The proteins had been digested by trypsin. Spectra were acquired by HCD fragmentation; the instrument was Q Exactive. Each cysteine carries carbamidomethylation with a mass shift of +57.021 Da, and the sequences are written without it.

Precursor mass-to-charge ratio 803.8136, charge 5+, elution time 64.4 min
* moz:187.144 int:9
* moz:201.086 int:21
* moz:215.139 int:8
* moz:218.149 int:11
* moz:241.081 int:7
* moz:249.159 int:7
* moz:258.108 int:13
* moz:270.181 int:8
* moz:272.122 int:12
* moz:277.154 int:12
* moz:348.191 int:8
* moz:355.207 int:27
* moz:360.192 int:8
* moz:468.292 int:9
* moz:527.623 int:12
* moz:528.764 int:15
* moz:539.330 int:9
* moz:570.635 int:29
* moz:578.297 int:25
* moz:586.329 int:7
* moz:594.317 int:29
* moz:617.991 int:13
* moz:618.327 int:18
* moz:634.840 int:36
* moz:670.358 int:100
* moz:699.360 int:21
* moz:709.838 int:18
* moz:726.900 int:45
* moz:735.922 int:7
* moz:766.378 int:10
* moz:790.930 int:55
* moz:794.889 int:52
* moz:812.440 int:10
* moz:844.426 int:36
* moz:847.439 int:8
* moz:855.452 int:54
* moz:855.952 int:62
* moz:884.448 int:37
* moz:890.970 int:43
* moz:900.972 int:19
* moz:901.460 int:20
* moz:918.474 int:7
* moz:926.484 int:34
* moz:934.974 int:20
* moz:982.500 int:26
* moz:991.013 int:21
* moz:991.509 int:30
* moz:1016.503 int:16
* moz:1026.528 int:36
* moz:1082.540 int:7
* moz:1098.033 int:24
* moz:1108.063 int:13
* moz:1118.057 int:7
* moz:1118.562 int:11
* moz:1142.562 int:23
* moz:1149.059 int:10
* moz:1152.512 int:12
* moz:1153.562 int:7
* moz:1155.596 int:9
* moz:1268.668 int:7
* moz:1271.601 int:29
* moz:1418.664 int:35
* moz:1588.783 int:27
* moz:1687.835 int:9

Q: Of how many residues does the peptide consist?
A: Number of residues: 36.

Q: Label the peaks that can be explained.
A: 201.086 internal EA | 218.149 y2 | 249.159 internal YL-CO | 258.108 internal QE | 270.181 internal LVG | 272.122 internal EAA | 277.154 internal YL | 348.191 internal AYL | 355.207 y3 | 468.292 y4 | 527.623 b14^3+ | 528.764 b9^2+ | 539.330 y5 | 570.635 b15^3+ | 578.297 b10^2+ | 594.317 b16^3+ | 617.991 b17^3+ | 618.327 b17^3+ 13C | 634.840 b11^2+ | 670.358 b12^2+ | 699.360 y6 | 709.838 y12^2+ | 726.900 b13^2+ | 766.378 y13^2+ | 790.930 b14^2+ | 794.889 y14^2+ | 812.440 y7 | 844.426 y15^2+ | 855.452 b15^2+ | 855.952 b15^2+ 13C | 890.970 b16^2+ | 900.972 y16^2+ | 926.484 y8 | 982.500 y17^2+ | 991.013 b18^2+ | 991.509 b18^2+ 13C | 1026.528 b19^2+ | 1082.540 y19^2+ | 1108.063 b20^2+ | 1118.057 y20^2+ | 1118.562 y20^2+ 13C | 1142.562 y10 | 1155.596 b10 | 1268.668 b11 | 1271.601 y11 | 1418.664 y12 | 1588.783 y14 | 1687.835 y15

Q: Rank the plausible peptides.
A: TDLRFQSHAVLALQEAAEAYLVGLFEDTNLCAIHAK, 99%